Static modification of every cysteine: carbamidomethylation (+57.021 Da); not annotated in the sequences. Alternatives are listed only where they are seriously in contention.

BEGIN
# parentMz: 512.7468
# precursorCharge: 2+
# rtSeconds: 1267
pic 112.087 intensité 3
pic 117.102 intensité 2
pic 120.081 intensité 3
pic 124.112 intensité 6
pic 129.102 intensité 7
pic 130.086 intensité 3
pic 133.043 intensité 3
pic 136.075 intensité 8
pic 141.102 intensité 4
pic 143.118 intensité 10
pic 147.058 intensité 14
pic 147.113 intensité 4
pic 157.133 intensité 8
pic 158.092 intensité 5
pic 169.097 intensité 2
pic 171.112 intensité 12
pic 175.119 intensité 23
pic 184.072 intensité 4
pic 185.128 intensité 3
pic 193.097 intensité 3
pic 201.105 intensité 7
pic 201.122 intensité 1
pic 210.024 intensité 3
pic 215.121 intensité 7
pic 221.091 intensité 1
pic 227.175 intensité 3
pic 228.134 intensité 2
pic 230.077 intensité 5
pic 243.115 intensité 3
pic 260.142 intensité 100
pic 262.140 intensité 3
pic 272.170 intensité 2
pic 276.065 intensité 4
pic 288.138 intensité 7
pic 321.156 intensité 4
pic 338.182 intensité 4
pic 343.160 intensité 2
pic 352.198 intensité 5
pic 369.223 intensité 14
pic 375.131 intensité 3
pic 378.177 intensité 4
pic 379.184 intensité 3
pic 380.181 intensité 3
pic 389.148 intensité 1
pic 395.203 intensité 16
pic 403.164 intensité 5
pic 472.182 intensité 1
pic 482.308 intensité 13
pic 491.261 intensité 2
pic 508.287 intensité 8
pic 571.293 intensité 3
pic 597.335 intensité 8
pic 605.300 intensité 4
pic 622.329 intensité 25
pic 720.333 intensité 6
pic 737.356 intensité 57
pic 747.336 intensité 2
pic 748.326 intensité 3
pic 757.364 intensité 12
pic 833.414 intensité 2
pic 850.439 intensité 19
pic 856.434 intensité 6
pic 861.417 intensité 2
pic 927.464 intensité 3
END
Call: [Carbamyl]-MLDNLGYR
Confidence in the match: 99%
PTMs: carbamylation on the N-terminus
Theoretical neutral mass: 1023.4808 Da
Error: -1.7 ppm
Matched intensity: 68%
Residues whose order the peaks leave open: none
Peak assignments:
- imm(R-NH3), 112.087
- imm(Y), 136.075
- internal-LG-CO, 143.118
- a1, 147.058
- y1-NH3, 158.092
- internal-LG, 171.112
- y1, 175.119
- internal-GY-CO, 193.097
- internal-GY, 221.091
- internal-NL, 228.134
- internal-DN, 230.077
- a2, 260.142
- b2, 288.138
- y2-NH3, 321.156
- y2, 338.182
- internal-LDN, 343.160
- y3-NH3, 378.177
- y3, 395.203
- b3, 403.164
- y4-NH3, 491.261
- y4, 508.287
- y5-NH3, 605.300
- y5, 622.329
- y6-NH3, 720.333
- y6, 737.356
- y7-NH3, 833.414
- y7, 850.439

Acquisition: In terms of species, the sample is from Homo sapiens. Sample conditions: run type: fraction series; material: post-mortem brain tissue; clinical group: dementia; fraction: ERLIC fraction 03. Proteins were cut into peptides with trypsin. Which fragmentation method? HCD.